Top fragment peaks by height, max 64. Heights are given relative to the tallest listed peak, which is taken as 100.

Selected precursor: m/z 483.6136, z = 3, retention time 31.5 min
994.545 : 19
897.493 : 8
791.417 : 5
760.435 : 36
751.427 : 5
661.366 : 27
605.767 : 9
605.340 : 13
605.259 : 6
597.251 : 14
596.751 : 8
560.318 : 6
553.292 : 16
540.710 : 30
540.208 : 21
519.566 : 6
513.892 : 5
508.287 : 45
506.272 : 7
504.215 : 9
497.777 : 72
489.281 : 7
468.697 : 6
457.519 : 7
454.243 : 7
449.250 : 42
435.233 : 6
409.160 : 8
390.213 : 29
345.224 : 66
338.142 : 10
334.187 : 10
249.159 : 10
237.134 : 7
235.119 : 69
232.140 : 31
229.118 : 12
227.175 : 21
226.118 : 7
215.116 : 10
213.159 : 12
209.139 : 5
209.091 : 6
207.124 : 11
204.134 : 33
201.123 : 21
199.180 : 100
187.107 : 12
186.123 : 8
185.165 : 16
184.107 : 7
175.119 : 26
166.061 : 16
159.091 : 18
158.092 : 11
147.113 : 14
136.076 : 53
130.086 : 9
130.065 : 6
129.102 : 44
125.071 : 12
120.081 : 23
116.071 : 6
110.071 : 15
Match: IIVEPHVTAVWGK
Estimated confidence: 99%
Modifications: none; Precursor mass error: +0.2 ppm; Intensity explained: 47%; Source protein: Nectin-3 (NECTIN3, Q9NQS3); Location: 60-72; Precursor neutral mass: 1447.819 Da
Identified fragments: 147.113 y1; 204.134 y2; 390.213 y3; 489.281 y4; 560.318 y5; 661.366 y6; 760.435 y7; 897.493 y8; 449.250 y8^2; 994.545 y9; 497.777 y9^2; 227.175 b2; 129.102 y1-H2O; 130.086 y1-NH3; 186.123 y2-H2O; 187.107 y2-NH3; 553.292 y10-H2O^2; 199.180 a2; 334.187 int. PHV; 435.233 int. PHVT; 506.272 int. PHVTA; 605.340 int. PHVTAV; 110.071 imm. H; 159.091 imm. W

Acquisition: Sample species: Homo sapiens. Recorded for this sample: material: urine; clinical group: healthy; extract: protein fraction (ultrafiltration retentate, digested); fraction: fraction 6; method: LC-MS/MS, Q Exactive. Fragmentation: HCD.